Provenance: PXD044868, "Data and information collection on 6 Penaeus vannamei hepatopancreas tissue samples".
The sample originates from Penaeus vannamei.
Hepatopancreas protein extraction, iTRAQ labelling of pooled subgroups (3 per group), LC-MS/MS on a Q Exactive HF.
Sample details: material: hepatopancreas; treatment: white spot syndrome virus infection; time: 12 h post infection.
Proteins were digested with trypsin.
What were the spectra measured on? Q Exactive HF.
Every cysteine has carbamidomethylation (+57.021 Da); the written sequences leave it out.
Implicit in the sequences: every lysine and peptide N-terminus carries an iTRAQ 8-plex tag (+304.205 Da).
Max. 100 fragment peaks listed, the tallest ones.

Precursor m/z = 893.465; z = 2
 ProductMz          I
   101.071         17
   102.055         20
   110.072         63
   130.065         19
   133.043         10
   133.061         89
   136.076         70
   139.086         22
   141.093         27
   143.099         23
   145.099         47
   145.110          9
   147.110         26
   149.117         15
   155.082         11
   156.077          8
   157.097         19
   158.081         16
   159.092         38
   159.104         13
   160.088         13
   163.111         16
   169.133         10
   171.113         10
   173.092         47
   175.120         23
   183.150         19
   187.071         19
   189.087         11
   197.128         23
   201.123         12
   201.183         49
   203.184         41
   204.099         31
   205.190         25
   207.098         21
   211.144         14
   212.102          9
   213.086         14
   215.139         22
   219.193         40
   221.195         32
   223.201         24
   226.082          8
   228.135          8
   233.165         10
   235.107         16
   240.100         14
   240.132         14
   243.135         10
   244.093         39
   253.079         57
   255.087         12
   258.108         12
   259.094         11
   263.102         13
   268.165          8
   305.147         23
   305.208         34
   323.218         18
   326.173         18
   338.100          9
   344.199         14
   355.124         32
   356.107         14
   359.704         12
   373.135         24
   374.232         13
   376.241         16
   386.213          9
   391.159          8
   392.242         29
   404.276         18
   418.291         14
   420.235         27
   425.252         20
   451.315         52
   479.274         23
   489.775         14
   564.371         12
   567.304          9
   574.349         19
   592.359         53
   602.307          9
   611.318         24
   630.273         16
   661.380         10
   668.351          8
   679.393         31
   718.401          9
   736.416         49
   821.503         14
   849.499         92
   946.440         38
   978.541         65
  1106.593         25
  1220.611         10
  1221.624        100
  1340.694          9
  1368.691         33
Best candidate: SSISGLEQDFITAN (firm)
Chemical formula: C70[13C]7H124N19[15N]O28 | Calculated mass: 1784.9099 Da | Explained intensity: 35% | Source protein: Syntaxin-binding protein 1 (C7M84_015566, A0A3R7MTA5) | Precursor neutral mass: 1784.915 Da | Specificity: one end was not made by the enzyme | Order taken from the database: none
Peaks accounted for: Imm-Q = 101.071 | Imm-E = 102.055 | y1 = 133.061 | y2-NH3 = 187.071 | y2 = 204.099 | y3 = 305.147 | int EQD-H2O = 355.124 | int EQD = 373.135 | int QDF = 391.159 | b1 = 392.242 | b2 = 479.274 | a3 = 564.371 | b3-H2O = 574.349 | b3 = 592.359 | b4-H2O = 661.380 | b4 = 679.393 | b5-H2O = 718.401 | b5 = 736.416 | a6 = 821.503 | b6 = 849.499 | b7 = 978.541 | b8 = 1106.593 | b9 = 1221.624 | a10 = 1340.694 | b10 = 1368.691